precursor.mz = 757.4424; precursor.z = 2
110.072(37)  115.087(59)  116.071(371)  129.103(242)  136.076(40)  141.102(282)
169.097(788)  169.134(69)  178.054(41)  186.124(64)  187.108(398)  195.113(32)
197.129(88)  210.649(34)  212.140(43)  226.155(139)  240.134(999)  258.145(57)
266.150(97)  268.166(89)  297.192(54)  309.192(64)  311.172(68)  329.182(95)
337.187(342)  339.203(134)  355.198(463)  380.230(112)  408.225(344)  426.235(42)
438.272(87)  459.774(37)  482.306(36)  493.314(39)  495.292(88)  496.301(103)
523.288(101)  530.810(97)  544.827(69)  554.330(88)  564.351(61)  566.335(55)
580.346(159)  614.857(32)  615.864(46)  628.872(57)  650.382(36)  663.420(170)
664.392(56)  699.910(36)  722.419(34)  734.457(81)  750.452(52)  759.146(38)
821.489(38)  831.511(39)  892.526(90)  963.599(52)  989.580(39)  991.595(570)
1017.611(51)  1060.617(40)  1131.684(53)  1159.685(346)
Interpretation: KEAPKPVAAVPAPAAP (confidence 99%)
Formula: C70H116N18O19 | Theoretical neutral mass: 1512.8664 Da | Precursor error: +2.5 ppm | Matched intensity: 77% | Cleavages seen: 13 of 15 | Protein's organism: Macrostomum lignano
Identified fragments:
116.071 → y1
187.108 → y2
355.198 → y4
523.288 → y6
258.145 → b2
329.182 → b3
426.235 → b4
554.330 → b5
750.452 → b7
821.489 → b8
892.526 → b9
991.595 → b10
496.301 → b10^2
544.827 → b11^2
1159.685 → b12
580.346 → b12^2
628.872 → b13^2
664.392 → b14^2
699.910 → b15^2
169.097 → y2-H2O
337.187 → y4-H2O
240.134 → b2-H2O
311.172 → b3-H2O
408.225 → b4-H2O
963.599 → a10
1131.684 → a12
169.134 → internal PV-CO
197.129 → internal PV
226.155 → internal PK
266.150 → internal PAP
268.166 → internal PVA
297.192 → internal APK
339.203 → internal PVAA
438.272 → internal PVAAV
493.314 → internal PKPVA
564.351 → internal PKPVAA

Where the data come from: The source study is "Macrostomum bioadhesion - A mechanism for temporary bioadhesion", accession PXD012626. The sample comes from Macrostomum lignano. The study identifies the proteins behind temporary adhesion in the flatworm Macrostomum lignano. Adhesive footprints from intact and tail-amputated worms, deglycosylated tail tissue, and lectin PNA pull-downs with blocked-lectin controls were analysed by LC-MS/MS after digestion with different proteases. Conditions of this sample: strain: DV1; material: tail tissue; extract: deglycosylated. Protease for the digest: Lys-N. Peptides were fragmented with HCD and the spectra were recorded on Q Exactive.